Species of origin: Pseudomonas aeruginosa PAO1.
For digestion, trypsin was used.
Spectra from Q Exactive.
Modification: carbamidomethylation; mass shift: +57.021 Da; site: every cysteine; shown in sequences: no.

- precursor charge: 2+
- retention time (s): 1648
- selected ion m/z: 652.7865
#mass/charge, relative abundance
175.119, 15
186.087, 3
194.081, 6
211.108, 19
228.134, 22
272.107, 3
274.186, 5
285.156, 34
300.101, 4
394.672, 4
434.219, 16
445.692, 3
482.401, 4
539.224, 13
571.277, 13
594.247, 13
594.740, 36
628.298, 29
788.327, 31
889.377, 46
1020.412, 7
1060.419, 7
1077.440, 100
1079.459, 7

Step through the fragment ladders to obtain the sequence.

A neutral mass of 1303.558 Da follows from the precursor at m/z 652.7865 with charge 2+.

y ladder (C-terminus first), start = water + proton (19.018):
y1 175.119: +156.101 = R
y2 274.186: +99.067 = V
y3 434.219: +160.033 = C(+57.02)
y4 571.277: +137.058 = H
y5 628.298: +57.021 = G
y6 788.327: +160.029 = C(+57.02)
y7 889.377: +101.050 = T
y8 1020.412: +131.035 = M
y9 1077.440: +57.028 = G
What remains between the final y ion and the whole peptide (MH+)? 227.13 = tentatively A + R, or L/I + N, or Q + V, order unknown

The b series goes from the N-terminus, and its starting value is a proton (1.007):
b2 228.134: +227.127 = tentatively A + R, or L/I + N, or Q + V, order unknown
b3 285.156: +57.022 = G

These singly charged ions give only part of the sequence: <gap 227.127>GMTCGHCVR.

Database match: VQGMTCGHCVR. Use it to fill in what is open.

227.127: VQ, 227.127 by calculation
The peptide's calculated mass is 1303.558 Da.

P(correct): 99%
Peak labels: 175.119 -> y1 | 186.087 -> internal QG | 211.108 -> b2-17 | 228.134 -> b2 | 274.186 -> y2 | 285.156 -> b3 | 394.672 -> y6^2 | 434.219 -> y3 | 539.224 -> y9^2 | 571.277 -> y4 | 594.247 -> y10-18^2 | 594.740 -> y10-17^2 | 628.298 -> y5 | 788.327 -> y6 | 889.377 -> y7 | 1020.412 -> y8 | 1060.419 -> y9-17 | 1077.440 -> y9